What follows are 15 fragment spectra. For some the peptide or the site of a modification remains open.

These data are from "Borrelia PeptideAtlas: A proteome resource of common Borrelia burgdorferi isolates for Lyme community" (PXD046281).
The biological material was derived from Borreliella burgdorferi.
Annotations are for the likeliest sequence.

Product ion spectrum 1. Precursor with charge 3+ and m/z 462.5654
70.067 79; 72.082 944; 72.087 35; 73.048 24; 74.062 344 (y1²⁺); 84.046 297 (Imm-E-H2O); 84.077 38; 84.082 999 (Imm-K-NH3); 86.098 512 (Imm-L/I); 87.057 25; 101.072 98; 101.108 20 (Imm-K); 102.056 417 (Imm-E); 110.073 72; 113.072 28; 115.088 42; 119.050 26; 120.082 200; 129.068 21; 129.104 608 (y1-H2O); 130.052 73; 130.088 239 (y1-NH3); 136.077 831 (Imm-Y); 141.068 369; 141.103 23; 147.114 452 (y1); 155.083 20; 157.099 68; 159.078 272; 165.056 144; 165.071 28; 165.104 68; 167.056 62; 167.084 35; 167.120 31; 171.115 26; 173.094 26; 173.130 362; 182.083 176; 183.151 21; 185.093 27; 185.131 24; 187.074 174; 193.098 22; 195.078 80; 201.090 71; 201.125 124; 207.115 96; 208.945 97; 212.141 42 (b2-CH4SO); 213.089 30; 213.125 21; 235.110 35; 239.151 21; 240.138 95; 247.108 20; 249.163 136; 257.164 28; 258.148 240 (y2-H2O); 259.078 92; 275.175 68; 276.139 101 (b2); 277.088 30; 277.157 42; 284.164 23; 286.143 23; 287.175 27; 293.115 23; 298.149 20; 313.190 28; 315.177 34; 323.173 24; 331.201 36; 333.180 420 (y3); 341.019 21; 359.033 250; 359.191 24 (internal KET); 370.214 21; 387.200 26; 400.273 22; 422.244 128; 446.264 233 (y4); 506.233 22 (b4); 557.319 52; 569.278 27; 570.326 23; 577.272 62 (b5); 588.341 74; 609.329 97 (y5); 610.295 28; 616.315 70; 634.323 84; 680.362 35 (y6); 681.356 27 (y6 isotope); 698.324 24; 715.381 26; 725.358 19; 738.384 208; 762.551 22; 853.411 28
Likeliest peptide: M[+15.9949]KETAEAYLGEK
Estimated probability: 99%
PTMs: oxidation on M1
Monoisotopic mass: 1384.6544 Da
Measured neutral mass: 1384.674 Da

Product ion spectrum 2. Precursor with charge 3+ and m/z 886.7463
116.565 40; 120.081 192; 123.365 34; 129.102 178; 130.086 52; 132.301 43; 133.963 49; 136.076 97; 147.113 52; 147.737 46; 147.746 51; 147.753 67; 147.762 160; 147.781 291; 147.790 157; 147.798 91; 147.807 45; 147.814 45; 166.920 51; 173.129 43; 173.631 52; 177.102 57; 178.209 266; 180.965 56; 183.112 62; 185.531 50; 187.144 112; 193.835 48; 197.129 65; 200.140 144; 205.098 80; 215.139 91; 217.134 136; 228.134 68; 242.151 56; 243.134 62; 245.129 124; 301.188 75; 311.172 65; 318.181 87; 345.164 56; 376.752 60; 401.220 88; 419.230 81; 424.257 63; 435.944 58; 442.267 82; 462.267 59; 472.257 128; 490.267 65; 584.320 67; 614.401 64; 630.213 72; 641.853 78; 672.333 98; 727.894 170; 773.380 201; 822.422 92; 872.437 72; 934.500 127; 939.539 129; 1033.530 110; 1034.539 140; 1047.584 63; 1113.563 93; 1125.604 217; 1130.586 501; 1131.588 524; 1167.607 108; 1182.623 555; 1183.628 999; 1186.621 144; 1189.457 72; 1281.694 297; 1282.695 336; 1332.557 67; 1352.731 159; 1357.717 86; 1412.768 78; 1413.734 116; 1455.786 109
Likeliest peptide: no peptide assigned
Measured neutral mass: 2657.217 Da

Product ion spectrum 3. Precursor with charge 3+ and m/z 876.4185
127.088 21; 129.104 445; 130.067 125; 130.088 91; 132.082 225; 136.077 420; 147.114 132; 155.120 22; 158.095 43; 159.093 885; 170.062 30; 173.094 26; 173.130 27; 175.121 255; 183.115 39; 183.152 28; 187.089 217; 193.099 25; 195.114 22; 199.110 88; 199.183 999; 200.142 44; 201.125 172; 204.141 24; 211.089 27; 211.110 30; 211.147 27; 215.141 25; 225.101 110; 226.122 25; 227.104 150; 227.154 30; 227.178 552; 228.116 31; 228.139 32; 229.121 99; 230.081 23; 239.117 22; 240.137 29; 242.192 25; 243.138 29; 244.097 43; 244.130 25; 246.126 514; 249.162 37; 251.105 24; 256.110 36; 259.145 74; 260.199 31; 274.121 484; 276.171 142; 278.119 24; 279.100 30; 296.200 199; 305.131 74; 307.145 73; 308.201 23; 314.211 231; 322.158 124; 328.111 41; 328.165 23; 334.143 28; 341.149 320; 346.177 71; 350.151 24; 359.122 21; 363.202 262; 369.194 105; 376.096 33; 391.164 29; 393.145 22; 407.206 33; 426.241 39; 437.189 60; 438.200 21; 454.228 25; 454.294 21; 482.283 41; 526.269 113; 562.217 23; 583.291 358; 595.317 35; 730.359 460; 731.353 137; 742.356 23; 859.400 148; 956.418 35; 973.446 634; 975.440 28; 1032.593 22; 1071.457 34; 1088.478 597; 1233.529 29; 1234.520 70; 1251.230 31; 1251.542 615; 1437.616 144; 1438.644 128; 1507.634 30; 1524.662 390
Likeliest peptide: not identified
Measured neutral mass: 2626.234 Da

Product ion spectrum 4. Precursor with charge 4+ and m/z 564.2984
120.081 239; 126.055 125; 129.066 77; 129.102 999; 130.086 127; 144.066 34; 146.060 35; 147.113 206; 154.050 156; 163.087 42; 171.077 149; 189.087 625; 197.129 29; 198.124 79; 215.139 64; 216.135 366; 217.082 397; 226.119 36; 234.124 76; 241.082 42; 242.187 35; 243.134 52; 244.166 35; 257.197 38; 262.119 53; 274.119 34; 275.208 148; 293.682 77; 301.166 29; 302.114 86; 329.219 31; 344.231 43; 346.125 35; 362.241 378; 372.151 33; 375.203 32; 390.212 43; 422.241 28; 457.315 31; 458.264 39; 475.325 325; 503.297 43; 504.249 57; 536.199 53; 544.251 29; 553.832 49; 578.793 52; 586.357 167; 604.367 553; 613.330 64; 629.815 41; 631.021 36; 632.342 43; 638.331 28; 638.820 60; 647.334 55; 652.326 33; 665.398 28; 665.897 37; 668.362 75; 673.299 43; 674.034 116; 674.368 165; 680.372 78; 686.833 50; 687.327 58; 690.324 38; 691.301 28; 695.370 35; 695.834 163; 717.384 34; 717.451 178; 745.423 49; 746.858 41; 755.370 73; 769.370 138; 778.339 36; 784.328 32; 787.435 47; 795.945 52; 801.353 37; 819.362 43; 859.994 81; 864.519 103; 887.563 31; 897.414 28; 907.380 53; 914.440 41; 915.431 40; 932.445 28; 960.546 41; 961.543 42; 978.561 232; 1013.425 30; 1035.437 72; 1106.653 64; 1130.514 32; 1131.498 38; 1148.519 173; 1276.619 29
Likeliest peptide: no reliable match
Measured neutral mass: 2253.164 Da

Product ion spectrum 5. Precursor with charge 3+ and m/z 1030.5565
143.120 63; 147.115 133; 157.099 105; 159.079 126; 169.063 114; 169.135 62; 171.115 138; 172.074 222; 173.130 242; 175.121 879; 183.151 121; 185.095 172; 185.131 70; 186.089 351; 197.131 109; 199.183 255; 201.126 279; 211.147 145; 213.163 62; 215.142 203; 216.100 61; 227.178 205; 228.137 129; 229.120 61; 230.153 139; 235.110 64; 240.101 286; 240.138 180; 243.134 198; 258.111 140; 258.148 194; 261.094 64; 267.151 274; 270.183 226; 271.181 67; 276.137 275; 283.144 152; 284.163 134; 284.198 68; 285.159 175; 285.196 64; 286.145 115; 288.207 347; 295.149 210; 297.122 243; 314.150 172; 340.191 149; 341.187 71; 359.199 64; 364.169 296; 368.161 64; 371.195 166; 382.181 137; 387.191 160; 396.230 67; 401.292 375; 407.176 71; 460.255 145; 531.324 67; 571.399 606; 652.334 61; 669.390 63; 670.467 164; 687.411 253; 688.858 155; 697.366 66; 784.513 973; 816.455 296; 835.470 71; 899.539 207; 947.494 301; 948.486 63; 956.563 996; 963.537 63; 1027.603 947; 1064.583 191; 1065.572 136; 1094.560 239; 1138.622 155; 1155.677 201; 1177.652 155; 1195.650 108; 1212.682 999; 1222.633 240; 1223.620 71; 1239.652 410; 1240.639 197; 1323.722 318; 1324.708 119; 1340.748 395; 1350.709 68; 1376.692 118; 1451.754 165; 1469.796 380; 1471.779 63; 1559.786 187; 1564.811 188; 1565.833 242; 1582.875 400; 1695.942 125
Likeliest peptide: no peptide assigned
Measured neutral mass: 3088.648 Da

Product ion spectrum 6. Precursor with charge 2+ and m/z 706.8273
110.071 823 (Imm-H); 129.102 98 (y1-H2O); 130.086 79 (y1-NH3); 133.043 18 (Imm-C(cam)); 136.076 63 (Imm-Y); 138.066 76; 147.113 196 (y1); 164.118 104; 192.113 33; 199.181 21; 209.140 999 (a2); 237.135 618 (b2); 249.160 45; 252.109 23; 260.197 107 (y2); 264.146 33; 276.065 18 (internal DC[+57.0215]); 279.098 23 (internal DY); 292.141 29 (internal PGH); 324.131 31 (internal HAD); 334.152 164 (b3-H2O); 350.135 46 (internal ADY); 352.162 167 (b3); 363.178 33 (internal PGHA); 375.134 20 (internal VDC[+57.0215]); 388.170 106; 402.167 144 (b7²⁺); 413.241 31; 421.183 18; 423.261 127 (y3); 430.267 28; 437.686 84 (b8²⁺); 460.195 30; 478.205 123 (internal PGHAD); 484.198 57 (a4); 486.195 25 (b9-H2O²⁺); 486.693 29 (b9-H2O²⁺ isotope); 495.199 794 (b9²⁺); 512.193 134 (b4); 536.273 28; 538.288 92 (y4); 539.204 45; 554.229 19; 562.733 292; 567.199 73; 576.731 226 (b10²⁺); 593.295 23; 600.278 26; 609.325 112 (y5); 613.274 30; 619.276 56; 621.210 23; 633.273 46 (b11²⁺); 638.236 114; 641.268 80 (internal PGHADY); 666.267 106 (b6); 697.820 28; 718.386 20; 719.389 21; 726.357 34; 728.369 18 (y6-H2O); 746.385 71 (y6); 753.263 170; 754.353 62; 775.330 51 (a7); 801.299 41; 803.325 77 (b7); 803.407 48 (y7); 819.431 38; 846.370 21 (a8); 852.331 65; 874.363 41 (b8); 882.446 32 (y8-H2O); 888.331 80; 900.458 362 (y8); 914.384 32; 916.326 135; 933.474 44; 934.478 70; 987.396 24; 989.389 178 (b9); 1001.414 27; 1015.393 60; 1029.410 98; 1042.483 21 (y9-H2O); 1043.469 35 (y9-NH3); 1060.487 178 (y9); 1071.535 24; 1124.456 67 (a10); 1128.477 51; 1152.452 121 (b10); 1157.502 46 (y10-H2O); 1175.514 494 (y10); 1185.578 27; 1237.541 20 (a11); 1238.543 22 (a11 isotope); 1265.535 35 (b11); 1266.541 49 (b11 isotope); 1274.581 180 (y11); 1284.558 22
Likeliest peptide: HVDC[+57.0215]PGHADYIK isolated at M+1
Estimated probability: 99%
PTMs: carbamidomethylation on C4
Monoisotopic mass: 1410.6350 Da
Measured neutral mass: 1411.640 Da (M+1 peak)

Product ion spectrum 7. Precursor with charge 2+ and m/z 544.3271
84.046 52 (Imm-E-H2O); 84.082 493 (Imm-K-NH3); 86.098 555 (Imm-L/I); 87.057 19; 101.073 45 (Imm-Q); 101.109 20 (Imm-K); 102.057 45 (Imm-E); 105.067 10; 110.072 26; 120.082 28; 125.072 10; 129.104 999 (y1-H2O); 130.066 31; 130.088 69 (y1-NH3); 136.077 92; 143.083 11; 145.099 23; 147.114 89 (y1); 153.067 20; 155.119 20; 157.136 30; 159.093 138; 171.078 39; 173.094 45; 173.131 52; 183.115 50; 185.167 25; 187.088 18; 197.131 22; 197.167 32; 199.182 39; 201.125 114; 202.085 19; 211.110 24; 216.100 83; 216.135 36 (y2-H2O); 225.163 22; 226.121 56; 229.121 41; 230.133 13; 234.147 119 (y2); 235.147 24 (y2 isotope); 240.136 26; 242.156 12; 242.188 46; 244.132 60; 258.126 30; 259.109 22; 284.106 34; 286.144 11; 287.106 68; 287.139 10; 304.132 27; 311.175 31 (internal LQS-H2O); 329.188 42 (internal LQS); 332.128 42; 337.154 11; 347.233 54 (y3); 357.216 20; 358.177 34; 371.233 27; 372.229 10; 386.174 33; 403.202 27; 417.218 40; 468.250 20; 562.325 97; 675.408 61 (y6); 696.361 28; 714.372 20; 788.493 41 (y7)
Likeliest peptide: [+42.0106]-KELQSIISK
Estimated probability: 98%
PTMs: acetylation on the N-terminus
Monoisotopic mass: 1086.6285 Da
Measured neutral mass: 1086.640 Da

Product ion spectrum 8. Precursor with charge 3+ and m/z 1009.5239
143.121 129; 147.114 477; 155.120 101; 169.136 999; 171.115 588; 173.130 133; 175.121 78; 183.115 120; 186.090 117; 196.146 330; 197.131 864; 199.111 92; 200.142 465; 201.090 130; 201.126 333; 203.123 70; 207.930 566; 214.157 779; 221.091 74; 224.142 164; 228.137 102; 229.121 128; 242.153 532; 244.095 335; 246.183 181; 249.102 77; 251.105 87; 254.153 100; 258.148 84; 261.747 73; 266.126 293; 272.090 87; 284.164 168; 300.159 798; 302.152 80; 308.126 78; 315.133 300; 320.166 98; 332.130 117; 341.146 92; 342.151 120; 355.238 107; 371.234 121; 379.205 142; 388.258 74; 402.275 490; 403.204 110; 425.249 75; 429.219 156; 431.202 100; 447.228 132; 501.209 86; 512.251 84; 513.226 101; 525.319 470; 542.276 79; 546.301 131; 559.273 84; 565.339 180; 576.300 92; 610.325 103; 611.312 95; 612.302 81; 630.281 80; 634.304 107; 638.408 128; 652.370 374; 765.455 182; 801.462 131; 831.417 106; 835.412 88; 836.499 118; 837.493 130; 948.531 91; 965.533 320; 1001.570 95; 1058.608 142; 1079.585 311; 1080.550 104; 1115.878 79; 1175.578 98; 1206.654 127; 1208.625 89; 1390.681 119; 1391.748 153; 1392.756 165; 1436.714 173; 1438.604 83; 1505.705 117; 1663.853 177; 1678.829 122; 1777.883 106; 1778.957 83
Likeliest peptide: no confident match
Measured neutral mass: 3025.550 Da

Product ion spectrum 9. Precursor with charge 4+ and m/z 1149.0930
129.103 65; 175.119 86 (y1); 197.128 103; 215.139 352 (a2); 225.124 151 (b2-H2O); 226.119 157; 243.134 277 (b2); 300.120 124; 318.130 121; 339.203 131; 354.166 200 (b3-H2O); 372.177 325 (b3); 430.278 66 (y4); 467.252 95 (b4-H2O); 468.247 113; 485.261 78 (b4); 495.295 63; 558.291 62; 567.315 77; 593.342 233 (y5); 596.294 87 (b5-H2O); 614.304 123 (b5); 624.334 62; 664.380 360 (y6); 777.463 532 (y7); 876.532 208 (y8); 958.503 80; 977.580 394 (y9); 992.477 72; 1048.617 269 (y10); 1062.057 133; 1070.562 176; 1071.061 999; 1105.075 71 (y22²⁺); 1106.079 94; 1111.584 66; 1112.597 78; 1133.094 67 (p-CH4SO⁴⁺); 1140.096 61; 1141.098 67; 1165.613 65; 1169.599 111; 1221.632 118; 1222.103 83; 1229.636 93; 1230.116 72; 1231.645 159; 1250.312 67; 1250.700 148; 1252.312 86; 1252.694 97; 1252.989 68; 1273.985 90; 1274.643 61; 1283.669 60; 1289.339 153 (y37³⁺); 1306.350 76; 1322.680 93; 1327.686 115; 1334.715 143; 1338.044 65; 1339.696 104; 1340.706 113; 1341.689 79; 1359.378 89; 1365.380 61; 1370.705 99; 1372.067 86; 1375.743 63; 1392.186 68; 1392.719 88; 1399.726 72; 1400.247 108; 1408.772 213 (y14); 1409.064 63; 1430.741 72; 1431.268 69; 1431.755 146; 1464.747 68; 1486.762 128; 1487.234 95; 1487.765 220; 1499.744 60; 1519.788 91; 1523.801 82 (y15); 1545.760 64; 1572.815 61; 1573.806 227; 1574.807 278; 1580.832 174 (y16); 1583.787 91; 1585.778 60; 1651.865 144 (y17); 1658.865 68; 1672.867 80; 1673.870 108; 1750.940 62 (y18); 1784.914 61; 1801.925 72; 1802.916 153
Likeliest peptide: EIELENPFENM[+15.9949]GAQLLKEVAIKTNDVAGDGTTTATVLAYAIAR
Estimated probability: 99%
PTMs: oxidation on M11
Monoisotopic mass: 4592.3320 Da
Measured neutral mass: 4592.343 Da

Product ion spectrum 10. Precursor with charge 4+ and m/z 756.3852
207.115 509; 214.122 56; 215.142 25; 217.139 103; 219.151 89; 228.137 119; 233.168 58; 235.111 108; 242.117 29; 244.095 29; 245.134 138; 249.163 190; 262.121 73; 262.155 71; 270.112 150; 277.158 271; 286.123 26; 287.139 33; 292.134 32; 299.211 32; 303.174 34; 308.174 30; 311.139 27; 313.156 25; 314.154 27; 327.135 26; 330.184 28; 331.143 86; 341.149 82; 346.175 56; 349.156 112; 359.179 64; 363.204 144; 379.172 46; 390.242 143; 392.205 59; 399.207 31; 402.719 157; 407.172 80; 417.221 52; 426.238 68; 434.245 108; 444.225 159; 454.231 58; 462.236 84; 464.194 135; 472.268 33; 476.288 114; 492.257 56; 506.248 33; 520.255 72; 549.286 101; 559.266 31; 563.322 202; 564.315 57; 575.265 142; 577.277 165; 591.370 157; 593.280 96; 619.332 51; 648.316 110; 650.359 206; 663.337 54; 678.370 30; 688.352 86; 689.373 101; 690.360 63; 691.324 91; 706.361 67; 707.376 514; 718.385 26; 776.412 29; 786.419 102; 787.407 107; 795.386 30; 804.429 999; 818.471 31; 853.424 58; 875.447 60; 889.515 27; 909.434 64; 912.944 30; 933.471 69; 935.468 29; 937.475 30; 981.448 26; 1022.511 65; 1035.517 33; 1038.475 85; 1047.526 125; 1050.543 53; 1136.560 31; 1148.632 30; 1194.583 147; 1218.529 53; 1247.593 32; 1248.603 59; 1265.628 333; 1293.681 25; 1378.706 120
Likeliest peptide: no confident match
Measured neutral mass: 3021.512 Da

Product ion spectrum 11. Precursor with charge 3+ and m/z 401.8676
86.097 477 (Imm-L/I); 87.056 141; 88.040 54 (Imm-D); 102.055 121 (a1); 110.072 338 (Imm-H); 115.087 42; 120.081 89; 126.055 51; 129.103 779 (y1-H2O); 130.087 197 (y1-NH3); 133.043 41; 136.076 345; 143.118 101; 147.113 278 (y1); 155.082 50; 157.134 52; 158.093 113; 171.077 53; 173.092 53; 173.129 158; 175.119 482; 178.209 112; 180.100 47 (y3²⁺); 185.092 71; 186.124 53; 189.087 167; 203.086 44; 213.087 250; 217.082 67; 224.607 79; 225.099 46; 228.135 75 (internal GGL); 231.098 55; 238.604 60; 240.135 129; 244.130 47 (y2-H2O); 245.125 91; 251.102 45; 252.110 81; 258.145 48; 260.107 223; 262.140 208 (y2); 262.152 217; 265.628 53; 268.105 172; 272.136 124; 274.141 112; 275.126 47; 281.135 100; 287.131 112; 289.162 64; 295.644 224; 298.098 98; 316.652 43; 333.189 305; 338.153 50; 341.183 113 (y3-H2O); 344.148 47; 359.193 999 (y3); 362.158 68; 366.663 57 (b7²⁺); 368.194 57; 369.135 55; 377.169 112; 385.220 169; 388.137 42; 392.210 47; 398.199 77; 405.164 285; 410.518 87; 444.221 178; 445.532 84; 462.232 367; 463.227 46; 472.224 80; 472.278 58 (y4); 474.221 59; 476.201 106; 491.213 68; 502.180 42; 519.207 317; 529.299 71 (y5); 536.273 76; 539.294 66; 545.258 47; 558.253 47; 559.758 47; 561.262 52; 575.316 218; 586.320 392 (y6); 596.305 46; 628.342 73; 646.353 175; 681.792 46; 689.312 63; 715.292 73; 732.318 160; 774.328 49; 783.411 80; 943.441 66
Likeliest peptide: [+42.0106]-SHHN[+0.9840]VGGLPDK
Estimated probability: 90%
PTMs: acetylation on the N-terminus and deamidation on N4
Monoisotopic mass: 1202.5680 Da
Measured neutral mass: 1202.581 Da

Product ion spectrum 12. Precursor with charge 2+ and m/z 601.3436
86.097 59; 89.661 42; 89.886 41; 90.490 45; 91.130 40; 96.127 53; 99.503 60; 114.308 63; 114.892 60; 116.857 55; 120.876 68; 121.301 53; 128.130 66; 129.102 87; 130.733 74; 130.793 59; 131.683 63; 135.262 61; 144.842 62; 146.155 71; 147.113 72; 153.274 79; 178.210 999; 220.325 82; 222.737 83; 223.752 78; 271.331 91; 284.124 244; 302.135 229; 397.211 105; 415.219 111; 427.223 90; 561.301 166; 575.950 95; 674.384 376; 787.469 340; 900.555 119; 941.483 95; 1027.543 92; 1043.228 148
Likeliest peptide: no reliable match
Measured neutral mass: 1200.673 Da

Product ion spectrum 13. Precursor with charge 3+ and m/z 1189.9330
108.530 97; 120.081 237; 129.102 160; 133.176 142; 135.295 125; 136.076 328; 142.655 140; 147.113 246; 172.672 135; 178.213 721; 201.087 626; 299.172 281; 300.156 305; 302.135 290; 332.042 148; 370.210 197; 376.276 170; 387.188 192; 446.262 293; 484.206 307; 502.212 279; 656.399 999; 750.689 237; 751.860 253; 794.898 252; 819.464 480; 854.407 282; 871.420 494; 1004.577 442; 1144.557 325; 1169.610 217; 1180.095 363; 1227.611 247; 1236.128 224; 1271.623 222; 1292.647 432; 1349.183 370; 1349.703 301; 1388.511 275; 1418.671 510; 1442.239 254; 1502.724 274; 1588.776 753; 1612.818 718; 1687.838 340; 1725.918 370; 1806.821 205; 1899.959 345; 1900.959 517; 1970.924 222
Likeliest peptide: not identified
Measured neutral mass: 3566.777 Da

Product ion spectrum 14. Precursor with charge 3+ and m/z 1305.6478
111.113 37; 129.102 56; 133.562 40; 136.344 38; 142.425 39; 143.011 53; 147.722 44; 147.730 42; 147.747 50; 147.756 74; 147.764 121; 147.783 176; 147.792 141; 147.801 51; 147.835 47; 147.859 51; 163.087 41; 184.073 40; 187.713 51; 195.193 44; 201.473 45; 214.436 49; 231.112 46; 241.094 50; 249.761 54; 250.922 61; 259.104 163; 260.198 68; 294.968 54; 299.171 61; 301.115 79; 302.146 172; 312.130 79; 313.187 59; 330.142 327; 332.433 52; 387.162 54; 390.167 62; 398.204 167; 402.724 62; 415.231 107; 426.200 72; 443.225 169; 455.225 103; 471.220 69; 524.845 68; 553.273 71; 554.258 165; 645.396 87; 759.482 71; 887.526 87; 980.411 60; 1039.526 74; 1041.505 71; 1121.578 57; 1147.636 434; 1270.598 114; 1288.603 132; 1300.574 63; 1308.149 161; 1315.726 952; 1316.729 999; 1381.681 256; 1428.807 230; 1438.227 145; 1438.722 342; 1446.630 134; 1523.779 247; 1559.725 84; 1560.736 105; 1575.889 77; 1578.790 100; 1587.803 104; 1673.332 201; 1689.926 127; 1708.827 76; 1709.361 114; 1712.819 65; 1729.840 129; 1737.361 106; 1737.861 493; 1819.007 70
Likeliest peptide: none found
Measured neutral mass: 3913.922 Da

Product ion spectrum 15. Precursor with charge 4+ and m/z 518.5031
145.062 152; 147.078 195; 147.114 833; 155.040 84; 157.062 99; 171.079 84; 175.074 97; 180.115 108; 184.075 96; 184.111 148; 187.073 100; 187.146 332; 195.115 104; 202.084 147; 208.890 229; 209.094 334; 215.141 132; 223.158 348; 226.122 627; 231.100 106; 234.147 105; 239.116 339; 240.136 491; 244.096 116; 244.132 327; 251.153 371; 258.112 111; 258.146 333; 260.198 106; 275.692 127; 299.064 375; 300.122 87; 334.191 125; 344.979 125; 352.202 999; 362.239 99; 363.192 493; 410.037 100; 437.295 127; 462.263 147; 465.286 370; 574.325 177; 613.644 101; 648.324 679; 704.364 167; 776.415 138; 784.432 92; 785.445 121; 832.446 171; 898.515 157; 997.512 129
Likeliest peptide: unidentified
Measured neutral mass: 2069.983 Da